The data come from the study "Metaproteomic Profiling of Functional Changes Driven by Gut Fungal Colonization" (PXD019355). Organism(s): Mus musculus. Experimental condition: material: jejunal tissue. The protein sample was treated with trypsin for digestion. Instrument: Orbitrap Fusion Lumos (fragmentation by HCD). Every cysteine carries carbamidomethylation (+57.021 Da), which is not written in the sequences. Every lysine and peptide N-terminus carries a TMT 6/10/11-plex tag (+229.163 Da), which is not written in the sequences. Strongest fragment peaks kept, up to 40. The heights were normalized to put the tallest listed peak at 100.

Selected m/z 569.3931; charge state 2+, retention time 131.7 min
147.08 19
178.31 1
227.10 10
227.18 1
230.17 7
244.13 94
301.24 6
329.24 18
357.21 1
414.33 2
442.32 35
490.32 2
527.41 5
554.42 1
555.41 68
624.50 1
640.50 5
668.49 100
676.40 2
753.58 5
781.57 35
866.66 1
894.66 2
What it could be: {"VLILIIPQ": "very high"}
Modified residues: only the fixed ones; Elemental formula: C53[13C]4H101N10[15N]O12; Precursor mass error: -1.7 ppm; Cleavages seen: 7 of 7; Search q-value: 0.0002; Protein match: Alcohol dehydrogenase 6A (class V) (Adh6a, E9Q5Z6); Taxon: Mus musculus; Cleavage: one end was not made by the enzyme; Residues whose order the peaks leave open: none
Explained peaks: y1 = 147.08 | y2-NH3 = 227.10 | internal LI = 227.18 | whole tag = 230.17 | y2 = 244.13 | a1 = 301.24 | b1 = 329.24 | y3 = 357.21 | a2 = 414.33 | b2 = 442.32 | a3 = 527.41 | b3 = 555.41 | a4 = 640.50 | b4 = 668.49 | a5 = 753.58 | b5 = 781.57 | a6 = 866.66 | b6 = 894.66